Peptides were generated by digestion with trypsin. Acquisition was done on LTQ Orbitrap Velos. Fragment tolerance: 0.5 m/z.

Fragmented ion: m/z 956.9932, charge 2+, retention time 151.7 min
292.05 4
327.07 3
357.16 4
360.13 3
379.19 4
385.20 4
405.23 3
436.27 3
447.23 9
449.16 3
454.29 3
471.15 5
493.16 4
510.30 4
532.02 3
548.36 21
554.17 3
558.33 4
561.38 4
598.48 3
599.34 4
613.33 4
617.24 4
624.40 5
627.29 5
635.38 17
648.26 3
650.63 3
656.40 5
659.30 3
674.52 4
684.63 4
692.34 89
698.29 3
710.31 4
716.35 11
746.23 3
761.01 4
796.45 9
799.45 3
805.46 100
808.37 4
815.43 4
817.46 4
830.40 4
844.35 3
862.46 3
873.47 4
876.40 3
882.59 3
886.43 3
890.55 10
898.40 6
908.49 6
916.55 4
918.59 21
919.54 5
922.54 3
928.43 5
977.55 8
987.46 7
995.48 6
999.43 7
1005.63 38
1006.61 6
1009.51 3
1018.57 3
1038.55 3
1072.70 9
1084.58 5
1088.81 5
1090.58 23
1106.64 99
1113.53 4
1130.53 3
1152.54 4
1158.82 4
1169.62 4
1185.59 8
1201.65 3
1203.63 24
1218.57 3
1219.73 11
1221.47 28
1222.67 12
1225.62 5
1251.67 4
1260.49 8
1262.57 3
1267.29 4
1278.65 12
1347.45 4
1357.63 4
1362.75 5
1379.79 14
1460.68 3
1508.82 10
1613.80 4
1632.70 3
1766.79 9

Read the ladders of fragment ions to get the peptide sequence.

Charge 2+ and m/z 956.9932 put the neutral mass of the precursor at 1911.972 Da.

y ions, from the C-terminus, starting at water plus a proton (19.018):
y(n) 360.13: +341.11 = an open gap
y(n) 447.23: +87.10 = S
y(n) 548.36: +101.13 = T
y(n) 635.38: +87.02 = S
y(n) 692.34: +56.96 = G
y(n) 805.46: +113.12 = L/I
y(n) 918.59: +113.13 = L/I
y(n) 1005.63: +87.04 = S
y(n) 1106.64: +101.01 = T
y(n) 1219.73: +113.09 = L/I
y(n) 1379.79: +160.06 = C(+57.02)
y(n) 1508.82: +129.03 = E
Remainder from the last y ion to MH+: 404.16 = an open gap

Here is the b series, read from the N-terminus and starting from a proton (1.007):
b(n) 405.23: +404.22 = an open gap
b(n) 908.49: +503.26 = an open gap
b(n) 995.48: +86.99 = S
b(n) 1221.47: +225.99 = a gap that fits E + P, or L/I + L/I (order open)
b(n) 1278.65: +57.18 = G
b(n) 1766.79: +488.14 = an open gap
The whole peptide (MH+ - H2O) lies 128.18 above the last b ion, matching K/Q

From b 1766.79, y 360.13 and the neutral mass: 212.93 = a gap that fits G + R, or N + V (order open)

From these steps alone: <gap 404.22>EC(+57.02)LTSLLGSTS<gap 212.93>(K/Q). L stands for leucine or isoleucine, which have the same mass.

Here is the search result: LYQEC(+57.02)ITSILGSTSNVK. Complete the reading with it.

- LYQ: calculated 404.206, observed 404.22
- NV: calculated 213.111, observed 212.93
Calculated mass 1911.961 Da; observed 1911.972 Da.

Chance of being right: 0.99
Fragment annotation: y3 360.13; y4 447.23; y5 548.36; y6 635.38; y7 692.34; y8 805.46; y9 918.59; y10 1005.63; y11 1106.64; y12 1219.73; y13 1379.79; y14 1508.82; b3 405.23; b7 908.49; b8 995.48; b10 1221.47; b11 1278.65; b16 1766.79; y12-H2O 1201.65; y13-NH3 1362.75; b7-H2O 890.55; b8-H2O 977.55; b9-H2O 1090.58; b10-H2O 1203.63; y9 13C 919.54; y10 13C 1006.61; b10 13C 1222.67